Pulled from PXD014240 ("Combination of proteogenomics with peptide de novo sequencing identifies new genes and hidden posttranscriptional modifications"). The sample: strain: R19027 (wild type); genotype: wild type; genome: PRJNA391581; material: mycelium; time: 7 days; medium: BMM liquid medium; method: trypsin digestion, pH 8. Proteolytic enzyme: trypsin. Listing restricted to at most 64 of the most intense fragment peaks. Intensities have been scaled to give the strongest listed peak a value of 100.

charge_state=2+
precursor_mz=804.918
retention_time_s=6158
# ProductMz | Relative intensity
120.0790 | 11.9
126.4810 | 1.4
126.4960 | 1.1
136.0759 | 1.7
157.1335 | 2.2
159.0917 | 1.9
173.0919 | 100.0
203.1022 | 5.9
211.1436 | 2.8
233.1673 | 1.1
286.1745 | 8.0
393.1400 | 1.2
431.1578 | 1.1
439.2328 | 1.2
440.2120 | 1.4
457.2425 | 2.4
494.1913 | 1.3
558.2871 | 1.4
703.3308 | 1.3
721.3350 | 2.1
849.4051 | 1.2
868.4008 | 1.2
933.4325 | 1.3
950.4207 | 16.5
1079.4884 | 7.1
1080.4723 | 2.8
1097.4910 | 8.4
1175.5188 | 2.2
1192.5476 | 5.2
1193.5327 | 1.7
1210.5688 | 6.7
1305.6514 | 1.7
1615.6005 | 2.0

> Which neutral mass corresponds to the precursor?
1607.821 Da [(m/z − 1.00728) × 2].

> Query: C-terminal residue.
G, glycine.

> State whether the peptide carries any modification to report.
None to report.

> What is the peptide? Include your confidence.
TQGGLTYNDFLLLPG
Confidence: 0.98
Runners-up: n/a

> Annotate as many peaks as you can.
* 120.0790 = Imm-F
* 136.0759 = Imm-Y
* 173.0919 = y2
* 211.1436 = internal LP
* 286.1745 = y3
* 393.1400 = internal YND
* 439.2328 = b5-H2O
* 440.2120 = b5-NH3
* 457.2425 = b5
* 494.1913 = internal TYND
* 558.2871 = b6
* 950.4207 = b9
* 1079.4884 = b10-H2O
* 1080.4723 = b10-NH3
* 1097.4910 = b10
* 1193.5327 = b11-NH3
* 1210.5688 = b11
* 1305.6514 = b12-H2O

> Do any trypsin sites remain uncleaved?
Missed sites: 0.